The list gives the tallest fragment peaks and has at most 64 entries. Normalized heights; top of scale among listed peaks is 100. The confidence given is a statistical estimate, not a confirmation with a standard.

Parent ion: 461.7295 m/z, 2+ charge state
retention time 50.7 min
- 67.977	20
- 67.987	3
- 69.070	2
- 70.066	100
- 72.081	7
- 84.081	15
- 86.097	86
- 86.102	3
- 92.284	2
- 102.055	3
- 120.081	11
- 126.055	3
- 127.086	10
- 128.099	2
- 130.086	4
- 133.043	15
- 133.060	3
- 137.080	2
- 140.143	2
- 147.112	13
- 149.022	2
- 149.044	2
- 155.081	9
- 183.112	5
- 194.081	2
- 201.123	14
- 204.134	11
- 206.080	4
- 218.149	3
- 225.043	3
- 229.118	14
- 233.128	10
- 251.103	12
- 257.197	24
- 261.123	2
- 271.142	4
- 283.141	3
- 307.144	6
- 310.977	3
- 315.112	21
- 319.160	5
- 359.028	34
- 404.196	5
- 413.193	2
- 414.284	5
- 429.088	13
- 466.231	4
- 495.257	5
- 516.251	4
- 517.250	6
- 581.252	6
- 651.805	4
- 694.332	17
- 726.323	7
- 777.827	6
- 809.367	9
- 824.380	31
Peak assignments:
immonium K-NH3: 84.081
immonium L/I: 86.097
immonium F: 120.081
y1-NH3: 130.086
y1: 147.112
a2: 201.123
y2: 204.134
b2: 229.118
y3: 319.160
y4: 466.231
y5: 581.252
y7: 809.367
First choice: IDLDFDGK - 0.99
Modified residues: none | Elemental formula: C41H63N9O15 | Mass error: +0.1 ppm | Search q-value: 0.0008 | Measured neutral mass: 921.444 Da | Residues the ladder does not order: none

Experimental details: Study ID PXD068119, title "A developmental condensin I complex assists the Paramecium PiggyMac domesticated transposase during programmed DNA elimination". This sample is of Paramecium tetraurelia origin. Cleavage enzyme: trypsin. MS used: timsTOF Pro 2.